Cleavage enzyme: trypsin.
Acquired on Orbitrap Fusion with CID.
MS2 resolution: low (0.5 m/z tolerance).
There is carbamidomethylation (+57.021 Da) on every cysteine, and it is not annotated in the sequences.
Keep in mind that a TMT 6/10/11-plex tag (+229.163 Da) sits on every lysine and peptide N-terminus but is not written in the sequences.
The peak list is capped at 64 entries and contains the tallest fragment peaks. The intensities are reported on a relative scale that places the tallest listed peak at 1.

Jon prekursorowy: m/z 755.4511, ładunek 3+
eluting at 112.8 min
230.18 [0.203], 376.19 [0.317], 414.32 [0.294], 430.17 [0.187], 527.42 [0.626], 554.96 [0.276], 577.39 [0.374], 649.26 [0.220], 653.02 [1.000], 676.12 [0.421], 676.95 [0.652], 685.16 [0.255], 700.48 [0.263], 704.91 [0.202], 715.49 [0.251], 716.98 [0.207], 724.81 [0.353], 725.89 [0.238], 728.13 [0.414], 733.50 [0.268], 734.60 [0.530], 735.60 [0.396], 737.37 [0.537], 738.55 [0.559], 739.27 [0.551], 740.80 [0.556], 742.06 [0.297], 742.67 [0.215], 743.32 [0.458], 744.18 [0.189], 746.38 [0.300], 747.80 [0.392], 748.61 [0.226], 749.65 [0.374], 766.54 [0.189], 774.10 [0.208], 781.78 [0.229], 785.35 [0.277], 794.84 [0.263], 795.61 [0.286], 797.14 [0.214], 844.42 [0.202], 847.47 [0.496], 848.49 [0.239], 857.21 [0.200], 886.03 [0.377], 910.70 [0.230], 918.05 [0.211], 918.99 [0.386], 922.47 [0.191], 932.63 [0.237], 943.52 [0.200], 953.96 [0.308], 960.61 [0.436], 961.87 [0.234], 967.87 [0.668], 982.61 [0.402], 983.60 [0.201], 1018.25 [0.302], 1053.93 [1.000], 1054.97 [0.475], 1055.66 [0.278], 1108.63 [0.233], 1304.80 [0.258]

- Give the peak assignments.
  y1 376.19, b2 430.17, y5²⁺ 554.96, b3 577.39, y7²⁺ 653.02, b11-H2O²⁺ or y8-H2O²⁺ 700.48, y2-H2O or b5-H2O 715.49, y2 or b5 733.50, prec-H2O³⁺ 749.65, y9²⁺ or b12²⁺ 766.54, y10²⁺ 794.84, y11²⁺ 844.42, y3 or b6 847.47, y12²⁺ 918.05, b7 960.61, y13²⁺ 967.87, y5 1108.63, y7 1304.80

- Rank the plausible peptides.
  1. TVFVGNLPVTCNKK, 0.99